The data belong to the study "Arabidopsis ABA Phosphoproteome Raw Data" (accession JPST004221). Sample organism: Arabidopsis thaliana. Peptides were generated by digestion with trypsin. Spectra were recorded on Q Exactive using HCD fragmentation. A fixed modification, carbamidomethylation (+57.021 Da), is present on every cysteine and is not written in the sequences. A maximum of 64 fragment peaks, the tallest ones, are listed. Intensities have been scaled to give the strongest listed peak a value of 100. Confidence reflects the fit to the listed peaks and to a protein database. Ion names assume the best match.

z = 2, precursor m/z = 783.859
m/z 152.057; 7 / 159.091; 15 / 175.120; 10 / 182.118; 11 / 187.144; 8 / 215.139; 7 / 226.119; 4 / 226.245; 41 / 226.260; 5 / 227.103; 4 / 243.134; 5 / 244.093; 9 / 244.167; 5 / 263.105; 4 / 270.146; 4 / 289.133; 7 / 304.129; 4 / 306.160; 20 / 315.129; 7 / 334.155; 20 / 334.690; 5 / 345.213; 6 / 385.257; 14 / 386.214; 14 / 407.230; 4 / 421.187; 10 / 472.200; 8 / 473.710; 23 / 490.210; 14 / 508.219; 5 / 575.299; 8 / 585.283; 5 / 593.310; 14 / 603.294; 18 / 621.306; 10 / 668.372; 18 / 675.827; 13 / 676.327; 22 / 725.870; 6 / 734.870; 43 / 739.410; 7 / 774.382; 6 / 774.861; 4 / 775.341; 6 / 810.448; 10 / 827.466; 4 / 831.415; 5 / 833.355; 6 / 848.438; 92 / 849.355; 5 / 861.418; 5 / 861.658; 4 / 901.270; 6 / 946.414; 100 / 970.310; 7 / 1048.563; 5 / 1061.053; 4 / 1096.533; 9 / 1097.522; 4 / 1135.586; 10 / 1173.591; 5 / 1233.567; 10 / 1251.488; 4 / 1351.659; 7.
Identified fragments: 175.120 y1; 386.214 y3; 849.355 y7; 946.414 y8; 473.710 y8 2+; 1233.567 y11; 334.155 b2; 421.187 b3; 508.219 b4; 621.306 b5; 848.438 y8-H3PO4; 1048.563 y10-H3PO4; 1135.586 y11-H3PO4; 490.210 b4-H2O; 603.294 b5-H2O; 306.160 a2; 593.310 a5; 734.870 precursor-H3PO4 2+; 774.861 precursor-H2O 2+; 775.341 precursor-NH3 2+; 226.119 int QP; 159.091 immonium W
Sequence: WFSSIPGPT(ph)QPNR
Conf.: confident, 99%
Other contenders: none close
Elemental formula: C68H100N19O22P
Theoretical neutral mass: 1565.7028 Da
Share of listed intensity explained: 58%
Measured neutral mass: 1565.703 Da